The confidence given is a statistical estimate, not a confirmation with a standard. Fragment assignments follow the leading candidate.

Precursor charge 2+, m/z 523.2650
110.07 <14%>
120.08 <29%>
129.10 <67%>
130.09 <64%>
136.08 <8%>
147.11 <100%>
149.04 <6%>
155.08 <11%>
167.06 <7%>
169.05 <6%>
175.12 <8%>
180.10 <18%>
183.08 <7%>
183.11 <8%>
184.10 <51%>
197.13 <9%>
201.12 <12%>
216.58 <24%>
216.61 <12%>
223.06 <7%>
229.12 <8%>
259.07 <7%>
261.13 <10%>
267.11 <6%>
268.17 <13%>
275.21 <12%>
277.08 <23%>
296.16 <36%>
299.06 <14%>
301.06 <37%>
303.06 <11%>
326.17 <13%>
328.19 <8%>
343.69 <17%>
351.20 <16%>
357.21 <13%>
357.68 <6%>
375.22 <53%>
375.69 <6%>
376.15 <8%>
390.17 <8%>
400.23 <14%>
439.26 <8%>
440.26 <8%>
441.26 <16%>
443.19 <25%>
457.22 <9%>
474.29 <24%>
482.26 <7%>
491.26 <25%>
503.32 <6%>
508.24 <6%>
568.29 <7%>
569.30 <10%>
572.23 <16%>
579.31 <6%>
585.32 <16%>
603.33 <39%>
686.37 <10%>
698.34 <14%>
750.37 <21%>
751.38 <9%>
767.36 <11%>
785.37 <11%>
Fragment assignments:
147.11  y1
375.22  y2
474.29  y3
603.33  y4
750.37  y5
375.69  y5++
183.08  b2
296.16  b3
443.19  b4
572.23  b5
129.10  y1-H2O
130.09  y1-NH3
357.21  y2-H2O
585.32  y4-H2O
686.37  y5-CH4SO
343.69  y5-CH4SO++
508.24  b5-CH4SO
155.08  a2
268.17  a3
491.26  prec-CH4SO++
376.15  M(ox)EV internal
390.17  LM(ox)E internal
Top hit: (pyro)-QALM(ox)EVK(succ)K
Probability correct: 0.99
Share of listed intensity explained: 53%; Bond coverage: 6 of 7; Taxon: Mus musculus; Residues whose order the peaks leave open: Q1-A2

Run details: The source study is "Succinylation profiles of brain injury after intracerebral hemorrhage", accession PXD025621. Derived from Mus musculus. Conditions of this sample: strain: C57BL/6; material: brain tissue; treatment: sham (saline injection); time: 3 days after surgery; extract: succinyllysine-enriched peptides. Digestion enzyme: trypsin. Acquisition details: instrument Q Exactive HF, fragmentation HCD.